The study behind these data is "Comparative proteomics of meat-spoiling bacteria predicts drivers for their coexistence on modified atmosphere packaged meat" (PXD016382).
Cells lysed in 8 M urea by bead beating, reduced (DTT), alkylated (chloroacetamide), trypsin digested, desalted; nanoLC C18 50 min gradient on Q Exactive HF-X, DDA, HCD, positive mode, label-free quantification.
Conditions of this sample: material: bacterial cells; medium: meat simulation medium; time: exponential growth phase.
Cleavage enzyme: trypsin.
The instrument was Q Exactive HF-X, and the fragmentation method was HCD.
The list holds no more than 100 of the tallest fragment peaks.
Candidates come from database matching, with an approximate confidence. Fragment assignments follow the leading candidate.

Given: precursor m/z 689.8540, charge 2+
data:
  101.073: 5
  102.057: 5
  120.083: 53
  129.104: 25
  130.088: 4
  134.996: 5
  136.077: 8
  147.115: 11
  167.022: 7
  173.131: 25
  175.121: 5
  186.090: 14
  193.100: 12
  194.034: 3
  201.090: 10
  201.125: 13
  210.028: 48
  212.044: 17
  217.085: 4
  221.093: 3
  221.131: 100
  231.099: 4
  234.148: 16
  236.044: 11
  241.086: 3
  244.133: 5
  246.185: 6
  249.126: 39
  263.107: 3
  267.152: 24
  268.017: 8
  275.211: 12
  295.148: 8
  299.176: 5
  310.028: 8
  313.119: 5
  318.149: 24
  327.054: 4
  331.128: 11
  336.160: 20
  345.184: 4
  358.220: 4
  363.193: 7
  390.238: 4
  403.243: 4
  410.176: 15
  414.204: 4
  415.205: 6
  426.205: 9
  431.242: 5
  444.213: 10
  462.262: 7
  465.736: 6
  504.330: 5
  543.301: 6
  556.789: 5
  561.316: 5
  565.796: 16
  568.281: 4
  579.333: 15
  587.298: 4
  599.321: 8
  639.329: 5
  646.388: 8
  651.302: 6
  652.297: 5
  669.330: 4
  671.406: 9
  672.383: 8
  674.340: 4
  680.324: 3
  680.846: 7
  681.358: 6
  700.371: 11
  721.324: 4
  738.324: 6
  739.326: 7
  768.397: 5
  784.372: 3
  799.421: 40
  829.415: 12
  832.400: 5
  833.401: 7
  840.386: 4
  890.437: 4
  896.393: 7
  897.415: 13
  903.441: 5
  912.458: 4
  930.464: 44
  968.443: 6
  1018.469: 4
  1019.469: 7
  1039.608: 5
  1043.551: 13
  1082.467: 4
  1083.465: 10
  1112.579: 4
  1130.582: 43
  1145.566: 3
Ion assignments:
y1 +K	147.115
y2 +S	234.148
y3 +E	363.193
y4 +V	462.262
y5 +H	599.321
y6 +T	700.371
y7 +E	829.415
y8 +T	930.464
y8++	465.736
y9 +I	1043.551
y10 +S	1130.582
y10++	565.796
y11++ +F	639.329
b2 +TF	249.126
b3 +S	336.160
b10	1145.566
y1-H2O	129.104
y1-NH3	130.088
y3-H2O	345.184
y8-H2O	912.458
y10-H2O	1112.579
y10-H2O++	556.789
b3-H2O	318.149
a2	221.131
parent-H2O++	680.846
int SI-CO	173.131
int SI	201.125
int ES	217.085
int TE	231.099
immonium E	102.057
immonium F	120.083
Match: TFSITETHVESK
Probability: 0.99
Modified residues: none
Elemental formula: C60H95N15O22
Theoretical neutral mass: 1377.6776 Da
Share of listed intensity explained: 50%
Bond coverage: 11 of 11
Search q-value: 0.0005
From protein: DUF4097 family beta strand repeat protein (KII88_02240, A0AB35FY60)
Organism: Leuconostoc gelidum
Observed mass: 1377.693 Da
Stretches of unproven order: none